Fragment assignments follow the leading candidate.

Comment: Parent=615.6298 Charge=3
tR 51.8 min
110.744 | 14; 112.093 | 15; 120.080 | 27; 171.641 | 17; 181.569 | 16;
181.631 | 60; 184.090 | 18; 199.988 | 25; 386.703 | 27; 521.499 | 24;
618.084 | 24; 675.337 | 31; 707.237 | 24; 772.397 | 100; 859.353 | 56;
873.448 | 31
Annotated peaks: 772.40 [y(7)], 859.35 [b(8)], 675.34 [y(6)], 873.45 [y(8)], 386.70 [y(7)++], 120.08 [Imm-F]
Rank 1: HADTETGFITPGDTQVR (prob. 90%)
Mods: none
Monoisotopic mass: 1843.8701 Da
Precursor error: -1.3 ppm
Share of listed intensity explained: 53%
Bonds covered: 4 of 16
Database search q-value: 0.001
Residues the ladder does not order: H1-F8, G12-R17

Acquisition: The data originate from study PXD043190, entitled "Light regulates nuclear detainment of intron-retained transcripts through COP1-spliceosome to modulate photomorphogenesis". Biological source: Arabidopsis thaliana. Sample details: genotype: DCS2 overexpression (YFP tag); treatment: immunoprecipitation bait DCS2 (YFP tag). Proteolysis: trypsin. Spectra were acquired by HCD fragmentation; the instrument was Orbitrap Fusion.